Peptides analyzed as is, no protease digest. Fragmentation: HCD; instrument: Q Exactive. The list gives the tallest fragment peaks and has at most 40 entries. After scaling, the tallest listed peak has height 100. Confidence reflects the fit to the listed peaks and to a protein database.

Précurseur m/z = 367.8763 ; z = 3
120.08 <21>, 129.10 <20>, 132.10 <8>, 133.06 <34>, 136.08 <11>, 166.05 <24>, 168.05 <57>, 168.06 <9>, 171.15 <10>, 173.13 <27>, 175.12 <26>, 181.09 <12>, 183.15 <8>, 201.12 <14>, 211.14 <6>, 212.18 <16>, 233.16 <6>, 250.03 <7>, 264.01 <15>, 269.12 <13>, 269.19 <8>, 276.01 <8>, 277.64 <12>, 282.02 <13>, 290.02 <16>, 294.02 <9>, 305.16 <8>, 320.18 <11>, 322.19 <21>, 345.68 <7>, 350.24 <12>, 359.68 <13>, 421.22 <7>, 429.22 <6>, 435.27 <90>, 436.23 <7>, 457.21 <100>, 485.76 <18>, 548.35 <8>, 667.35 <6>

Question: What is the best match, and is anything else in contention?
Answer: DARNPLLFR
Chance of being right: 0.99
Other candidates: n/a

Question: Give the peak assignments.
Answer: 175.12 y1; 322.19 y2; 435.27 y3; 548.35 y4; 457.21 b4; 277.64 b5^2; 667.35 b6; 305.16 y2-NH3; 269.12 b5-NH3^2; 429.22 a4; 183.15 internal-PL-CO; 211.14 internal-PL; 120.08 Imm-F

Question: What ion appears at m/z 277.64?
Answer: The ion at m/z 277.64 is b5^2, corresponding to the first 5 residues (DARNP), charge 2+.